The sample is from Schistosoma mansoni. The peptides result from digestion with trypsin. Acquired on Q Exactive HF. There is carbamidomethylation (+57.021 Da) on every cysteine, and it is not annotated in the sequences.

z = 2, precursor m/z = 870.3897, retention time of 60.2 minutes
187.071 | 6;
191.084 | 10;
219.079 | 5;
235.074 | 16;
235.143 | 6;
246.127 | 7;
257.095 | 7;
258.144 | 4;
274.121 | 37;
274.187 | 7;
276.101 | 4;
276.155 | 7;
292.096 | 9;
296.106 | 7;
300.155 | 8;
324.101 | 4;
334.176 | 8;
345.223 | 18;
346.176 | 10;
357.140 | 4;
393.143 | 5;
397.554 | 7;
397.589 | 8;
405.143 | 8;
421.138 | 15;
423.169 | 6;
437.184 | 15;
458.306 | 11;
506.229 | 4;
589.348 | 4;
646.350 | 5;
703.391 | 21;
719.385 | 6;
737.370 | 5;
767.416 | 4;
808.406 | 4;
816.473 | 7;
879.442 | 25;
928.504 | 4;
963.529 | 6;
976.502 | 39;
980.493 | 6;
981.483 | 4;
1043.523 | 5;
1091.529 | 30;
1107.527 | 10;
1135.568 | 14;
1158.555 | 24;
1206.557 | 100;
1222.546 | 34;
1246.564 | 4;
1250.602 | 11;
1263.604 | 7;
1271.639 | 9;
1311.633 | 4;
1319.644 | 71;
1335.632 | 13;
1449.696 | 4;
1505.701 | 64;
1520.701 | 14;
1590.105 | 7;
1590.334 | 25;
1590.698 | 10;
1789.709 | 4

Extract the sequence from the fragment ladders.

The precursor m/z of 870.3897 at charge 2+ translates to a neutral mass of 1738.765 Da.

The y series goes from the C-terminus, and its starting value is water plus a proton (19.018):
y2 274.187: +255.169 = perhaps R + V (order unknown)
y3 345.223: +71.036 = A
y4 458.306: +113.083 = L/I
y5 589.348: +131.042 = M
y6 703.391: +114.043 = N
y7 816.473: +113.082 = L/I
y8 976.502: +160.029 = C(+57.02)
y9 1091.529: +115.027 = D
y10 1206.557: +115.028 = D
y11 1319.644: +113.087 = L/I
y13 1505.701: +186.057 = perhaps A + D, or E + G (order unknown)
Going from the last y ion to the whole peptide (MH+): 234.07 = perhaps M(+15.99) + S (order unknown)

b ladder from the N-terminus, baseline proton = 1.007:
b2 235.074: +234.067 = perhaps M(+15.99) + S (order unknown)
b3 292.096: +57.022 = G
b4 421.138: +129.042 = E

From these steps alone: (234.067 Da)GELDDCLNMLA(255.169 Da). Read L as L or I.

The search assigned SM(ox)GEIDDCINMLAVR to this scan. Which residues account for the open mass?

The gap of 234.067 is SM(ox), calculated 234.067.
The gap of 255.169 is VR, calculated 255.170.
The whole peptide comes to 1738.769 Da, against 1738.765 measured.

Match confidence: firm, 99%
Identified fragments: 187.071 internal GE, 235.074 b(2), 246.127 internal CI-CO, 274.121 internal CI, 274.187 y(2), 292.096 b(3), 300.155 internal GEI, 345.223 y(3), 357.140 b(4)-CH4SO, 393.143 a(4), 421.138 b(4), 458.306 y(4), 589.348 y(5), 703.391 y(6), 816.473 y(7), 976.502 y(8), 1091.529 y(9), 1206.557 y(10), 1319.644 y(11), 1505.701 y(13)